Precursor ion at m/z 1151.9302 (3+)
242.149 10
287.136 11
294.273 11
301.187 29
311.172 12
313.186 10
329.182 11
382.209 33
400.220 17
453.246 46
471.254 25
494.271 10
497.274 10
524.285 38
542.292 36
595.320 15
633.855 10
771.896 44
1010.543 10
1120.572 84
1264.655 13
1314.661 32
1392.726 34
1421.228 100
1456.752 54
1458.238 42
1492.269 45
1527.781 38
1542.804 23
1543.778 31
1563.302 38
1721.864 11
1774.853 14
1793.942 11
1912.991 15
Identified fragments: 242.149 = int. AGL | 301.187 = a4 | 311.172 = b4-H2O | 313.186 = int. AGLA | 329.182 = b4 | 382.209 = b5-H2O | 400.220 = b5 | 453.246 = b6-H2O | 471.254 = b6 | 494.271 = y4 | 524.285 = b7-H2O | 542.292 = b7 | 595.320 = b8-H2O | 771.896 = y14^2 | 1010.543 = b13-H2O | 1120.572 = y10 | 1314.661 = y24^2 | 1392.726 = y26^2 | 1421.228 = y27^2 | 1456.752 = y28^2 | 1492.269 = y29^2 | 1527.781 = y30^2 | 1542.804 = y14 | 1563.302 = y31^2 | 1774.853 = y16
Putative peptide: SAGLAAAAGGVTTVIARPDTMPPIDAPESLEFATR
Probability: 0.90
Other contenders: none close
PTMs: none
Backbone bonds with an ion: 11 of 34
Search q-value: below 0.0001
From protein: Dihydroorotase (Pden_2554, A1B547)
Residues: 75-109

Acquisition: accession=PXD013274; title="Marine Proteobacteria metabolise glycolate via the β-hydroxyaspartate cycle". Taxon: Paracoccus denitrificans PD1222. Experimental condition: strain: PD1222; material: cells; time: mid-exponential phase; extract: SDS lysate, tryptic peptides (SP3). enzyme=trypsin. The spectra were recorded on Q Exactive.